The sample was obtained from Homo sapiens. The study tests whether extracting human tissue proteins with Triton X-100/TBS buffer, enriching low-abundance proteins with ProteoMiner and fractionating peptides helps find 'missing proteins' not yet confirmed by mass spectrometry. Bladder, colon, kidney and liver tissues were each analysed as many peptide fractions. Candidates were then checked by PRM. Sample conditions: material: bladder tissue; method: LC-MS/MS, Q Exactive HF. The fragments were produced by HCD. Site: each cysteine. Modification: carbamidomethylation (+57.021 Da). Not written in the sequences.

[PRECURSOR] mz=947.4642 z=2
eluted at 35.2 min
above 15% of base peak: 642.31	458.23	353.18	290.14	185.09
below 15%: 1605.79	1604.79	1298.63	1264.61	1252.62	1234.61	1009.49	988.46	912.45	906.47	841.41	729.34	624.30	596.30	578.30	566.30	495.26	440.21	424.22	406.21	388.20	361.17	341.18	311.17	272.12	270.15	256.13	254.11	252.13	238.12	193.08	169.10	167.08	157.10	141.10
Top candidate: ATPAPSAPAAASATSPSPAPSS - 90%
Error: +1.2 ppm
Bonds covered: 10 of 21
Protein: Proteasomal ubiquitin receptor ADRM1 (ADRM1, Q16186)
Location: 227-248
Protein's organism: Homo sapiens
Precursor neutral mass: 1892.914 Da
Order not shown by the fragments: A1-P3, P5-A7, P8-A11, S12-T14, P16-S17
Fragment matches:
ion	m/z
int. PA-CO	141.10
int. PS-CO	157.10
int. PS-H2O	167.08
int. PA	169.10
int. PS	185.09
y2	193.08
int. APS-H2O	238.12
b3-H2O	252.13
int. APS	256.13
b3	270.15
y3-H2O	272.12
y3	290.14
int. APAA	311.17
b4	341.18
int. PAPS	353.18
y4	361.17
int. PAPSA	424.22
y5-H2O	440.21
y5	458.23
int. PSAPAA	495.26
b7-H2O	578.30
b7	596.30
y7-H2O	624.30
y7	642.31
y8	729.34
b11	906.47
y11	988.46
b15-H2O	1234.61
b15	1252.62
y15	1298.63
b19	1604.79
b19 13C	1605.79